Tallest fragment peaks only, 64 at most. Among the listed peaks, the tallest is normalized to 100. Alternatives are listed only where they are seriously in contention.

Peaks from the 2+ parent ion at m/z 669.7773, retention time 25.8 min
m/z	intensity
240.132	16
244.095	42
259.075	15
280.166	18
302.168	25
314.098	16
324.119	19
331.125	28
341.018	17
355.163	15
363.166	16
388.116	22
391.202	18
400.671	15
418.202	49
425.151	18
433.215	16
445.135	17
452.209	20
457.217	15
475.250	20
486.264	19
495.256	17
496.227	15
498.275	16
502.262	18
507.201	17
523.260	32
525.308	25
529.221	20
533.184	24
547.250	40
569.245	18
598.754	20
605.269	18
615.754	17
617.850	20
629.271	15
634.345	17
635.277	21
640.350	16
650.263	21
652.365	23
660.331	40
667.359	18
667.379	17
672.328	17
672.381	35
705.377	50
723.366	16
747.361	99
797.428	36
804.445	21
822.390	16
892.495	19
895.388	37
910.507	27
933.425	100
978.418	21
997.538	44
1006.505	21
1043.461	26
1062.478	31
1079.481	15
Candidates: {"EM[Oxidation]EGESLEENR": 0.99}
Calculated monoisotopic mass: 1337.5405 Da
Residues the ladder does not order: E1-M2, G4-E5, E9-R11
Assigned peaks:
| m/z | ion |
|---|---|
| 259.075 | b2-H2O |
| 388.116 | b3-H2O |
| 418.202 | y3 |
| 445.135 | b4-H2O |
| 547.250 | y4 |
| 660.331 | y5 |
| 747.361 | y6 |
| 933.425 | y8 |
| 1062.478 | y9 |
Likely interfering peptide: DGAVSLSANHLQK, charge 2, m/z 670.35; its peaks: b3 244.095, y7 797.428, y8 910.507, y9 997.538

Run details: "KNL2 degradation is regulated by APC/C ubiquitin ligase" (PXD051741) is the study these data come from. Organism(s): Arabidopsis thaliana. Experimental condition: extract: IgG bead affinity purification, in-gel tryptic digest. Proteolytic enzyme: trypsin. MS/MS acquired on maXis.